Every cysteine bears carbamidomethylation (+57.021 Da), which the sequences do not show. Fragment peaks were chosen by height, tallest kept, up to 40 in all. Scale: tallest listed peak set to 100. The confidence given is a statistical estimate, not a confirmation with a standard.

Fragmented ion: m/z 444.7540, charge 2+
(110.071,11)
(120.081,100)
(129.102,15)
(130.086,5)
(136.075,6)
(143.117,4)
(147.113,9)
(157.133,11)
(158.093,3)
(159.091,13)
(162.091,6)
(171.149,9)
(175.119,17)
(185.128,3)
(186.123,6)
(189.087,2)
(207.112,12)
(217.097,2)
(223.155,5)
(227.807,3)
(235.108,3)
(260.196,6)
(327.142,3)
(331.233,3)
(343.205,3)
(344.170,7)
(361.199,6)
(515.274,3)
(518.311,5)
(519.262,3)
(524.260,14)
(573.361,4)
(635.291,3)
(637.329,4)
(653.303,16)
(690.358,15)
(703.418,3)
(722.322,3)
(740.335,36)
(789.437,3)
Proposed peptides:
1. VVGDLMVR - 90%
Molecular formula: C38H69N11O11S; Monoisotopic mass: 887.4899 Da; Backbone bonds with an ion: 4 of 7; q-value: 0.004; Protein match: FHF complex subunit HOOK interacting protein 2A (Fhip2a, Q8CDM8); Taxon: Mus musculus; Order not fixed by the main ion series: G3-D4, L5-V7
Fragment assignments:
mz,ion
175.119,y(1)
518.311,y(4)
690.358,y(6)
789.437,y(7)
158.093,y(1)-NH3
171.149,a(2)

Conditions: This sample is of Mus musculus origin. The enzyme used for digestion was trypsin. For these measurements the instrument was Orbitrap Exploris 480 and fragmentation was done by HCD.